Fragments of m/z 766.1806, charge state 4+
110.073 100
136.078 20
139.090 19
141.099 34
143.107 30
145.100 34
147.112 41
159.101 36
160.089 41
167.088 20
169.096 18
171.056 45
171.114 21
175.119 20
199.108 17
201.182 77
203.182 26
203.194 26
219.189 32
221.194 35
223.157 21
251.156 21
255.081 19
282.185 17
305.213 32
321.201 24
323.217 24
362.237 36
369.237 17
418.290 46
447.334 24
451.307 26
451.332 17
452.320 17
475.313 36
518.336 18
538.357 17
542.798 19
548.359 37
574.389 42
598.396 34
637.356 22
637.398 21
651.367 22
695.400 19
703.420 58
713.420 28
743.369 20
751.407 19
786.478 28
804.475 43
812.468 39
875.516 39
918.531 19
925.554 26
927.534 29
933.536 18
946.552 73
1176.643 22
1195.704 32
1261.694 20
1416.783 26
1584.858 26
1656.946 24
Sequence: [iTRAQ8plex]-GLVETAAHLGYSVVAINHIVDFK[iTRAQ8plex] (prob. 0.90)
Chemical formula: C127[13C]14H225N35[15N]2O38
Theoretical neutral mass: 3060.7222 Da
Precursor mass error: -9.4 ppm
Backbone bonds with an ion: 13 of 22
Taxon: Mus musculus
Precursor neutral mass: 3060.693 Da
Annotation: imm. H 110.073, b7 946.552, b4 703.420, b5 804.475, b3 574.389, y4 812.468, b6 875.516, b2 475.313, b1 362.237, y2 598.396, intact tag 305.213, b5-H2O 786.478, y3 713.420, y5 925.554, b11 1416.783, b13-H2O 1584.858, imm. Y 136.078, y3-H2O 695.400, y14^2+ 933.536

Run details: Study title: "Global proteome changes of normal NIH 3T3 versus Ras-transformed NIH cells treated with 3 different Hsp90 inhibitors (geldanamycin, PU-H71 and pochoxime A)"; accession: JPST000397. The sample was obtained from Mus musculus. Sample details: material: cultured fibroblast cells; time: 24 h treatment; medium: DMEM with 10% fetal bovine serum; mixed in run: normal NIH-3T3 and Ras-transformed NIH-3T3 cells treated with vehicle (DMSO), geldanamycin, PU-H71 or pochoxime A. Cleaved with trypsin. The instrument was TripleTOF 5600.